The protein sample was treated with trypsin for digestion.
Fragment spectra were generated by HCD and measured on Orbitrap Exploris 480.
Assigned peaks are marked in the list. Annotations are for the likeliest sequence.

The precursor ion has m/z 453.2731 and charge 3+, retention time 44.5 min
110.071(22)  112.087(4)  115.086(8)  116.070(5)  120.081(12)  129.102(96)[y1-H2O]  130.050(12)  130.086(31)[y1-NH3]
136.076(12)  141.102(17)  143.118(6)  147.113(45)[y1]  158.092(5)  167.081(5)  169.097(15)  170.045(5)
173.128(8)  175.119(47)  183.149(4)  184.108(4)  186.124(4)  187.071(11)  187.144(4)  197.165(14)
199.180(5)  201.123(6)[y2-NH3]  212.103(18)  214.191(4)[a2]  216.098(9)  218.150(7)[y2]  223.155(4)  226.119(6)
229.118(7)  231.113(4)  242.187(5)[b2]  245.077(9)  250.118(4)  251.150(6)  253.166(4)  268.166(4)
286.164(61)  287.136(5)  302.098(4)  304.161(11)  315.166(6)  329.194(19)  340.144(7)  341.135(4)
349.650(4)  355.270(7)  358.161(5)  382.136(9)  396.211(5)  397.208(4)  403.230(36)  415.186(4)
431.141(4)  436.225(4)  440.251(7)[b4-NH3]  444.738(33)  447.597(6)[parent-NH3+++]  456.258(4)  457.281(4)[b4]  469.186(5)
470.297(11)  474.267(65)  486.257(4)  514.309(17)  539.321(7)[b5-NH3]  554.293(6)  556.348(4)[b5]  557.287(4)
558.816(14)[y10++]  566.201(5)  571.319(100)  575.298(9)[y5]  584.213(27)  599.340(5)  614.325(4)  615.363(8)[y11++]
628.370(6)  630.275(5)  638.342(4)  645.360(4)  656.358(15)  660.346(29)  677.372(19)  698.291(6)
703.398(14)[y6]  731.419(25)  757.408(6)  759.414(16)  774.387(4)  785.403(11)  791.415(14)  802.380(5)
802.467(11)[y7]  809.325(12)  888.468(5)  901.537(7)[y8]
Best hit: KISQVVKDELAK
Assignment confidence: very high
Monoisotopic mass: 1356.7977 Da; Share of listed intensity explained: 23%; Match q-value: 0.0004; Precursor neutral mass: 1356.797 Da; Residues whose order the peaks leave open: S3-Q4, D8-L10
Probably mixed in: KILDEGEPAVER (3+, m/z 452.58): y1 175.119, y2 304.161, b3 355.270, y3 403.230, b4 470.297, y4 474.267, y5 571.319, b5 599.340, b6 656.358, b7 785.403